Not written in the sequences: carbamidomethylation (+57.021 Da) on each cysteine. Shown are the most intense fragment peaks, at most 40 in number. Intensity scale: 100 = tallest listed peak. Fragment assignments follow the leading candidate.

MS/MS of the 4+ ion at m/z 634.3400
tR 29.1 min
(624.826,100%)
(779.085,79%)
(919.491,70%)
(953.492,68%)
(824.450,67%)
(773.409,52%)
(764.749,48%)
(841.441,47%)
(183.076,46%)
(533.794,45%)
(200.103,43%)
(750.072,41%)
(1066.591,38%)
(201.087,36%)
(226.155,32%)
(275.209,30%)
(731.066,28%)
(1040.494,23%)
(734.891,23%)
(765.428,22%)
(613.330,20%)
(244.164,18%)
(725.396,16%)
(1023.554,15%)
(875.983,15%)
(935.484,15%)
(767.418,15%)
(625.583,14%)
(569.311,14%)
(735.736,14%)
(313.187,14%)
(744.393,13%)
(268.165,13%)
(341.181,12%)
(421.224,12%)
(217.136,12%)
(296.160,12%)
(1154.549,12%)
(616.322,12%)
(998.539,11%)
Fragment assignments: [(244.164, "y2+ +PK"), (616.322, "y6+"), (744.393, "y7+ +Q"), (841.441, "y8+ +P"), (421.224, "y8++"), (1066.591, "y10+ +PK"), (533.794, "y10++"), (569.311, "y11++ +A"), (734.891, "y14++ +PFS"), (875.983, "y17++ +GPK"), (919.491, "y18++ +S"), (613.330, "y18+++"), (200.103, "b2+ +AQ"), (226.155, "y2-H2O+"), (313.187, "y3-H2O+"), (183.076, "b2-NH3+"), (725.396, "b15-H2O++"), (341.181, "int(SGPV)")]
Rank 1: AQSGPVRSGPKPFSAPKPQTSPSPK with an M+1 precursor
Probability correct: 0.75
Close rivals: AQ[Deamidated]SGPVRSGPKPFSAPKPQTSPSPK, probability 0.15
From protein: Adenylyl cyclase-associated protein 1 (CAP1, Q01518)
Taxon: Homo sapiens

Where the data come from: In terms of species, the sample is from Homo sapiens. Experimental condition: material: exosomes (extracellular vesicles) from AML blasts; clinical group: acute myeloid leukemia; method: LC-MS/MS, Q Exactive. Cleavage enzyme: trypsin. MS/MS fragmentation: HCD.